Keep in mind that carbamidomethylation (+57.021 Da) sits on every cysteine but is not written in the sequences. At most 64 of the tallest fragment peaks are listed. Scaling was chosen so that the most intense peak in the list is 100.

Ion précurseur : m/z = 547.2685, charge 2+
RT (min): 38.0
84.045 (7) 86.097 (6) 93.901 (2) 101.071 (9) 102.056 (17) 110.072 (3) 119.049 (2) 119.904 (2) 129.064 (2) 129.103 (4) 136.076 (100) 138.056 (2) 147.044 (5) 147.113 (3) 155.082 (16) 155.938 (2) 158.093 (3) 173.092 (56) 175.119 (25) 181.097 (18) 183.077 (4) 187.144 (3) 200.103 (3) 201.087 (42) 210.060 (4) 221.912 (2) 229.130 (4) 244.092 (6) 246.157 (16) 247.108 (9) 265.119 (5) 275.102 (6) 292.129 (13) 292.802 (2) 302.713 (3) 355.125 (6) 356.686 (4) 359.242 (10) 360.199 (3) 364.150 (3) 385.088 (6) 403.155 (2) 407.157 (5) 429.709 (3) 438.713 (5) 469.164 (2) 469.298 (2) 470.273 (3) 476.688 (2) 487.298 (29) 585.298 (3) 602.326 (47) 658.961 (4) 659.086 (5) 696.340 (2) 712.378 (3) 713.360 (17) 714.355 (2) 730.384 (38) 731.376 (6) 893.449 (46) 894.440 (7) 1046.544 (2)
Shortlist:
1. AEYQDQLAR (very high)
Modifications: none | Molecular formula: C46H72N14O17 | Precursor error: +2.2 ppm | Backbone bonds with an ion: 7 of 8 | Protein's organism: Caenorhabditis elegans | Measured neutral mass: 1092.522 Da | Order taken from the database: A1-E2
Ions assigned: [(84.045, "imm(E-H2O)"), (86.097, "imm(L/I)"), (101.071, "imm(Q)"), (102.056, "imm(E)"), (136.076, "imm(Y)"), (158.093, "y1-NH3+"), (173.092, "a2+"), (175.119, "y1+"), (183.077, "b2-H2O+"), (201.087, "b2+"), (229.130, "y2-NH3+"), (244.092, "int QD"), (246.157, "y2+"), (292.129, "int YQ"), (359.242, "y3+"), (364.150, "b3+"), (407.157, "int YQD"), (438.713, "y7-NH3++"), (470.273, "y4-NH3+"), (487.298, "y4+"), (585.298, "y5-NH3+"), (602.326, "y5+"), (712.378, "y6-H2O+"), (713.360, "y6-NH3+"), (730.384, "y6+"), (893.449, "y7+")]

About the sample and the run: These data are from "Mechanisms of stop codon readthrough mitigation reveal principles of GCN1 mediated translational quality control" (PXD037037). Species listed for the study: Caenorhabditis elegans and Homo sapiens. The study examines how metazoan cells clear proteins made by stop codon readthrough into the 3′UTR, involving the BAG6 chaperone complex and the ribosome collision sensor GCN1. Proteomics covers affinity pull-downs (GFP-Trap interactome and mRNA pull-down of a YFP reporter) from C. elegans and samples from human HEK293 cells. The peptides come from proteins digested with trypsin. MS/MS on Q Exactive HF, fragmentation by HCD.